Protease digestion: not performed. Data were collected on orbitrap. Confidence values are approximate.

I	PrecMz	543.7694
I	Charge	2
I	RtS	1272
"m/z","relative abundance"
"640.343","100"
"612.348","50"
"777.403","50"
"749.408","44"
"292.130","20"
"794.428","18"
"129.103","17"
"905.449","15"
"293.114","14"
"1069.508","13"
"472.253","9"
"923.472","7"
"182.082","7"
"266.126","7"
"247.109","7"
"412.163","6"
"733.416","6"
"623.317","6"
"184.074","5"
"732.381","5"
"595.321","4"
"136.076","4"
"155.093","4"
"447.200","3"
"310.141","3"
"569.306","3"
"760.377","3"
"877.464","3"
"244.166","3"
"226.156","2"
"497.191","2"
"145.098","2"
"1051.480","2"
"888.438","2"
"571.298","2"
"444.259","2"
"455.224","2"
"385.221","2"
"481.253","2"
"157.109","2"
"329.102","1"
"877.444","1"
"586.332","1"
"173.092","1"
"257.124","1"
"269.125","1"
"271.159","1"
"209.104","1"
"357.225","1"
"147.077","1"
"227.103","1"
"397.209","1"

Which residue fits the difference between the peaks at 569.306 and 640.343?
A gap of 71.037 fits alanine (A), residue mass 71.037.

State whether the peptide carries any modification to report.
No modification to report.

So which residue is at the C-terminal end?
Y, that is, tyrosine.

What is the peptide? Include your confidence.
REVSPAHQY
Assignment confidence: very high

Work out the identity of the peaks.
{"immonium Y": 136.076, "y1": 182.082, "internal AH": 209.104, "internal HQ": 266.126, "b2-NH3": 269.125, "y2-H2O": 292.130, "y2-NH3": 293.114, "y2": 310.141, "a3": 357.225, "b3": 385.221, "a4": 444.259, "y3": 447.200, "b4-NH3": 455.224, "b4": 472.253, "b5": 569.306, "a6": 612.348, "b6-NH3": 623.317, "b6": 640.343, "a7": 749.408, "b7-NH3": 760.377, "b7": 777.403, "b8-NH3": 888.438}